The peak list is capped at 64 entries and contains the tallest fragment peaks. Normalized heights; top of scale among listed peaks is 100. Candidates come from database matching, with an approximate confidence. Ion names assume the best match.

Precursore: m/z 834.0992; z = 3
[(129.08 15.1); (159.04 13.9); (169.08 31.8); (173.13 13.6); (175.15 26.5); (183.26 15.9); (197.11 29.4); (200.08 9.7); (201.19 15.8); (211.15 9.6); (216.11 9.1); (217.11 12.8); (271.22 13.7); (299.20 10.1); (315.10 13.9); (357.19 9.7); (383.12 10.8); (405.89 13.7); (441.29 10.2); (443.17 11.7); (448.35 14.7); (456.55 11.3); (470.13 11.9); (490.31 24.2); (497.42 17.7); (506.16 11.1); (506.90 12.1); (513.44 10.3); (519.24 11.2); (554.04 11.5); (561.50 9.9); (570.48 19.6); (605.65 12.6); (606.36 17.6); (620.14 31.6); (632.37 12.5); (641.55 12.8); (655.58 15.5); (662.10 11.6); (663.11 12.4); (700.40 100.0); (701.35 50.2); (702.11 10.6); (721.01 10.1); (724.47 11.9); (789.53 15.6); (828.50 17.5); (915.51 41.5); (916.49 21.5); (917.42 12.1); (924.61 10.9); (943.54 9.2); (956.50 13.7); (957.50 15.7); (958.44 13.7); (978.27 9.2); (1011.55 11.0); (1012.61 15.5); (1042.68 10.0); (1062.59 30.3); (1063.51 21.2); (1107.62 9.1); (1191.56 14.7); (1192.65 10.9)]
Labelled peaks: y(1) at 175.15 | y(4) at 490.31 | y(6) at 700.40 | y(7) at 828.50 | y(8) at 915.51 | y(9) at 1062.59 | y(10) at 1191.56 | y(17)^2 at 957.50 | b(2) at 197.11 | b(7) at 724.47 | b(9) at 924.61 | b(10) at 1011.55 | b(12)^2 at 620.14 | b(13)^2 at 655.58 | b(11)-H2O^2 at 554.04 | a(2) at 169.08 | y(6)+i at 701.35 | y(8)+i at 916.49 | y(9)+i at 1063.51 | y(10)+i at 1192.65
Ranking:
  VPVFSGHSLSINAEFSQPISVER: 0.99
Calculated monoisotopic mass: 2499.2758 Da
Intensity explained: 49%
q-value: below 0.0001
Protein: Aspartate-semialdehyde dehydrogenase (asd, A0R5N7)
Measured neutral mass: 2499.276 Da

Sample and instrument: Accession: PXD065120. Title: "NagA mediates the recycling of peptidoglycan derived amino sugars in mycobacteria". Sample organism: Mycolicibacterium smegmatis. Cleavage enzyme: trypsin. Tandem mass spectra were obtained on Orbitrap Fusion. Fragment masses are of low resolution, good to about 0.5 m/z.